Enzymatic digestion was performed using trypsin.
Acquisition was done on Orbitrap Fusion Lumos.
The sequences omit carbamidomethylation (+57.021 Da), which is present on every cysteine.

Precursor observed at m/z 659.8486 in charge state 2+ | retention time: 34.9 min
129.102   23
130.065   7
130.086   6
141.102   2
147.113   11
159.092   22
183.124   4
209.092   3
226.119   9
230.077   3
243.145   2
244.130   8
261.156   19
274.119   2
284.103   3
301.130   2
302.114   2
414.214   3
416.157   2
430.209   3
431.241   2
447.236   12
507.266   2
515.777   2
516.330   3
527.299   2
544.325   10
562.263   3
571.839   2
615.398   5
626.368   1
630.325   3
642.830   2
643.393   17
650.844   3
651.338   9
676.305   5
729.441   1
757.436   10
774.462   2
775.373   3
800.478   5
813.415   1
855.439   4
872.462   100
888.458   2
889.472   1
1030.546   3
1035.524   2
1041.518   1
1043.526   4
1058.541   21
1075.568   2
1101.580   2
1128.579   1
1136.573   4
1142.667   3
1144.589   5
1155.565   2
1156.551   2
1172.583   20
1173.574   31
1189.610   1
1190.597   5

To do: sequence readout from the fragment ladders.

The precursor appears at m/z 659.8486 with charge 2+; its neutral mass is 1317.683 Da.

y ladder as read from the C-terminus, with water plus a proton (19.018) as the base:
y1 147.113: +128.095 = K
y2 261.156: +114.043 = N
y3 447.236: +186.080 = W
y4 562.263: +115.027 = D
y5 676.305: +114.042 = N
y6 775.373: +99.068 = V
y7 888.458: +113.085 = L/I
y8 1035.524: +147.066 = F
y9 1136.573: +101.049 = T
The gap from the last y ion to the whole peptide (MH+) is 182.12, which corresponds to R with the terminal +26.02

b ladder as read from the N-terminus, with a proton (1.007) as the base:
b1 183.124: +182.117 = R with the terminal +26.02
b3 431.241: +248.117 = possibly F + T (order not shown)
b4 544.325: +113.084 = L/I
b5 643.393: +99.068 = V
b6 757.436: +114.043 = N
b7 872.462: +115.026 = D
b8 1058.541: +186.079 = W
b9 1172.583: +114.042 = N
From the end of the b ladder to the whole peptide (MH+, less water): 128.10 = K

The peptide assignment is [Delta:H(2)C(2)]-RTFLVNDWNK, for which the calculated mass is 1317.683 Da. The steps do not tell L from I, so the letters chosen there are not shown by the ladders.

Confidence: fairly confident, 90%
Marked peaks: 872.46 (b7); 129.10 (y1-18); 159.09 (immonium W); 1058.54 (b8); 1172.58 (b9); 261.16 (y2); 643.39 (b5); 447.24 (y3); 147.11 (y1); 544.33 (b4); 757.44 (b6); 651.34 (precursor-17^2); 244.13 (y2-17); 130.09 (y1-17); 1144.59 (a9); 615.40 (a5); 676.31 (y5); 1136.57 (y9); 183.12 (b1); 855.44 (b7-17); 775.37 (y6); 650.84 (precursor-18^2); 1030.55 (a8); 516.33 (a4); 562.26 (y4); 430.21 (y3-17); 230.08 (internal ND); 414.21 (b3-17); 301.13 (internal WN); 431.24 (b3); 1155.57 (b9-17); 888.46 (y7); 527.30 (b4-17); 243.15 (y2-18); 302.11 (internal DW); 1035.52 (y8); 274.12 (internal DW-28); 416.16 (internal NDW); 729.44 (a6); 1041.52 (b8-17); 626.37 (b5-17)